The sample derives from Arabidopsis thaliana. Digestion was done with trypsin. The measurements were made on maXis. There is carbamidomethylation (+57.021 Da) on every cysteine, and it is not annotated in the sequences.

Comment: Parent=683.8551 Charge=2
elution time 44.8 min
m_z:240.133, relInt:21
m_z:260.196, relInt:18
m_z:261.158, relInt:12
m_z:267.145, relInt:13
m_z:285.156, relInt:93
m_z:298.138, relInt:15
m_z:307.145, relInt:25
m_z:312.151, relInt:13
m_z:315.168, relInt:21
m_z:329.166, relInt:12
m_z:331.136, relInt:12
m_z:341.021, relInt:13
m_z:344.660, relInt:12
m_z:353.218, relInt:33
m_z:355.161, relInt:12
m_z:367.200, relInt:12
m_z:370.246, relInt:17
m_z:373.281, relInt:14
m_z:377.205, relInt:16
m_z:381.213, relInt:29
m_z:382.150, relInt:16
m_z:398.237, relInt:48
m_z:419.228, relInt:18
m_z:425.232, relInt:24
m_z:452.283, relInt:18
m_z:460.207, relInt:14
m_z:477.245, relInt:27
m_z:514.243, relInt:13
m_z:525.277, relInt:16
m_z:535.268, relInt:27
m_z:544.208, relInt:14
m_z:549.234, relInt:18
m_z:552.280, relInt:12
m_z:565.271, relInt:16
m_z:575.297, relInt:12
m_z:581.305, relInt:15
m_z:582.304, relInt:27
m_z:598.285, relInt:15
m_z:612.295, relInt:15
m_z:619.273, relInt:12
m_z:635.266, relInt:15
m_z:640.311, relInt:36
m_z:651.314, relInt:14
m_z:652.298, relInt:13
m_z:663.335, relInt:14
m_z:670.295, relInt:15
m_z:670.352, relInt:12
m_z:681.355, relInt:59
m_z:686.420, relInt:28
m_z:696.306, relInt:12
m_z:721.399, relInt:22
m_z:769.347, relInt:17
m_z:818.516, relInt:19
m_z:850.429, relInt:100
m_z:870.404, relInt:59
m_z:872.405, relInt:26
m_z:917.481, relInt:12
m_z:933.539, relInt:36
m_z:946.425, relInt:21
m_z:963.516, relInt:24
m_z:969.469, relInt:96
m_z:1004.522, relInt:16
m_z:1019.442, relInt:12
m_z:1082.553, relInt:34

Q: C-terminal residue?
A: K, lysine.

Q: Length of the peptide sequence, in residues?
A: It contains 12 residues.

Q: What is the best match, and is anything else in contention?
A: GNLLVTEYGLCK - 99%

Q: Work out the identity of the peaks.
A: 267.145: b3-H2O, 285.156: b3, 307.145: y2, 370.246: a4, 381.213: b4-NH3, 398.237: b4, 477.245: y4, 640.311: y5, 769.347: y6, 870.404: y7, 969.469: y8, 1082.553: y9

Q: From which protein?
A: DNA replication licensing factor MCM3 (MCM3, Q9FL33), residues 172 to 183; the same sequence is also encoded elsewhere (other genes: 2).